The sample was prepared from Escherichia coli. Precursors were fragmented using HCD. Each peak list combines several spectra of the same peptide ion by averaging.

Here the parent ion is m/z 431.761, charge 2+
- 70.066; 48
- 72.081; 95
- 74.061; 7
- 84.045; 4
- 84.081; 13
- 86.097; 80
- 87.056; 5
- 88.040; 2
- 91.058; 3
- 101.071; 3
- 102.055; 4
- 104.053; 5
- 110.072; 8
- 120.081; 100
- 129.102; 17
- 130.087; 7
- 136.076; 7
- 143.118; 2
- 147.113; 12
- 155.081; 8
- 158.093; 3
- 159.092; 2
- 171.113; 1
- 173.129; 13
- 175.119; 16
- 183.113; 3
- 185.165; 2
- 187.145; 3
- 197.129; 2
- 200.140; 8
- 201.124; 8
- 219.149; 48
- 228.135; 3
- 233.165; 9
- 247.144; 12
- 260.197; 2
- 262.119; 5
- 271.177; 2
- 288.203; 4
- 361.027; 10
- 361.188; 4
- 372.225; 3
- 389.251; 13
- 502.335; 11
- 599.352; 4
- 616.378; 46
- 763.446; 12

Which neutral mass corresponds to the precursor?
Subtract 1.00728 from the m/z and multiply the result by 2: 861.507 Da.

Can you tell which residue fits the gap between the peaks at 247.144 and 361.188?
Observed 114.044, residue mass 114.043, matched to asparagine (N).

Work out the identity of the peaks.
[(175.119, "y_1"), (288.203, "y_2"), (389.251, "y_3"), (502.335, "y_4"), (616.378, "y_5"), (763.446, "y_6"), (247.144, "b_2"), (361.188, "b_3"), (158.093, "y_1-NH3"), (271.177, "y_2-NH3"), (372.225, "y_3-NH3"), (599.352, "y_5-NH3"), (219.149, "a_2"), (200.140, "internal NI-CO"), (228.135, "internal NI"), (262.119, "internal FN"), (72.081, "imm(V)"), (74.061, "imm(T)"), (86.097, "imm(L/I)"), (87.056, "imm(N)"), (120.081, "imm(F)")]

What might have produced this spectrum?
VFNITLR
Estimated probability: 99%